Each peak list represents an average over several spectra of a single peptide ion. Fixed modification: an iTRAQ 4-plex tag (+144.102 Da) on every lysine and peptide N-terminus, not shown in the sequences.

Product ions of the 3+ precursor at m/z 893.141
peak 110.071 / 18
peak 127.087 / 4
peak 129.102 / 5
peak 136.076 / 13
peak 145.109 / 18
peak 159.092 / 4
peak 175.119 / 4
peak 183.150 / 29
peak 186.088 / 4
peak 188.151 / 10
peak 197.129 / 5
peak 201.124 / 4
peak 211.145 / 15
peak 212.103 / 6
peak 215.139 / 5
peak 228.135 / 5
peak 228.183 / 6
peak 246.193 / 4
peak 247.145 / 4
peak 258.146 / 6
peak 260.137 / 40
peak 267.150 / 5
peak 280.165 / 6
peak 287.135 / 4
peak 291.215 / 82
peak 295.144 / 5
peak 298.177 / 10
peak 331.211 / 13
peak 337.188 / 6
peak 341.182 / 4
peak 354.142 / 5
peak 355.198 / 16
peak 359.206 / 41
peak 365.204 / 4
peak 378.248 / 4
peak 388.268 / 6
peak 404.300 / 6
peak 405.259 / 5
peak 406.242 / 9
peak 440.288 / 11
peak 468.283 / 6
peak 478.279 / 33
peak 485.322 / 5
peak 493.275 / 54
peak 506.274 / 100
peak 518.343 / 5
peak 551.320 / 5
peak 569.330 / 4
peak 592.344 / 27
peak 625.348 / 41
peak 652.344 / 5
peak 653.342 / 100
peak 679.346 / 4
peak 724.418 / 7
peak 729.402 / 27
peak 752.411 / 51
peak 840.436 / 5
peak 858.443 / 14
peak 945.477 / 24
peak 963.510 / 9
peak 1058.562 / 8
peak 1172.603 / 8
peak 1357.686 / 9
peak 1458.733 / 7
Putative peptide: DVFFVPISGLTGQNLSEHVSDK (0.99)
Modifications: only the fixed ones; Formula: C115[13C]6H189N29[15N]2O37; Calculated mass: 2676.4003 Da; Intensity explained: 88%; Cleavages seen: 16 of 21; Stretches of unproven order: P6-L10, G12-Q13
Ion assignments:
peak 110.071 / 18 "immonium H"
peak 127.087 / 4 "?"
peak 129.102 / 5 "?"
peak 136.076 / 13 "?"
peak 145.109 / 18 "tag ion"
peak 159.092 / 4 "?"
peak 175.119 / 4 "?"
peak 183.150 / 29 "internal PI-CO"
peak 186.088 / 4 "internal GQ"
peak 188.151 / 10 "?"
peak 197.129 / 5 "internal VP"
peak 201.124 / 4 "internal IS"
peak 211.145 / 15 "internal PI"
peak 212.103 / 6 "?"
peak 215.139 / 5 "internal LT"
peak 228.135 / 5 "internal NL"
peak 228.183 / 6 "?"
peak 246.193 / 4 "?"
peak 247.145 / 4 "internal VF"
peak 258.146 / 6 "internal ISG"
peak 260.137 / 40 "b1"
peak 267.150 / 5 "internal FF-CO"
peak 280.165 / 6 "internal PIS-H2O"
peak 287.135 / 4 "internal TGQ"
peak 291.215 / 82 "y1"
peak 295.144 / 5 "internal FF"
peak 298.177 / 10 "internal PIS"
peak 331.211 / 13 "a2"
peak 337.188 / 6 "?"
peak 341.182 / 4 "?"
peak 354.142 / 5 "internal SEH"
peak 355.198 / 16 "internal PISG"
peak 359.206 / 41 "b2"
peak 365.204 / 4 "y5^2"
peak 378.248 / 4 "?"
peak 388.268 / 6 "?"
peak 404.300 / 6 "?"
peak 405.259 / 5 "?"
peak 406.242 / 9 "y2"
peak 440.288 / 11 "?"
peak 468.283 / 6 "internal PISGL"
peak 478.279 / 33 "a3"
peak 485.322 / 5 "?"
peak 493.275 / 54 "y3"
peak 506.274 / 100 "b3"
peak 518.343 / 5 "?"
peak 551.320 / 5 "?"
peak 569.330 / 4 "internal PISGLT"
peak 592.344 / 27 "y4"
peak 625.348 / 41 "a4"
peak 652.344 / 5 "?"
peak 653.342 / 100 "b4"
peak 679.346 / 4 "y11^2"
peak 724.418 / 7 "a5"
peak 729.402 / 27 "y5"
peak 752.411 / 51 "b5"
peak 840.436 / 5 "y6-H2O"
peak 858.443 / 14 "y6"
peak 945.477 / 24 "y7"
peak 963.510 / 9 "y17^2"
peak 1058.562 / 8 "y8"
peak 1172.603 / 8 "y9"
peak 1357.686 / 9 "y11"
peak 1458.733 / 7 "y12"

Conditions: Organism of origin: Plasmodium falciparum. Precursors were fragmented using HCD.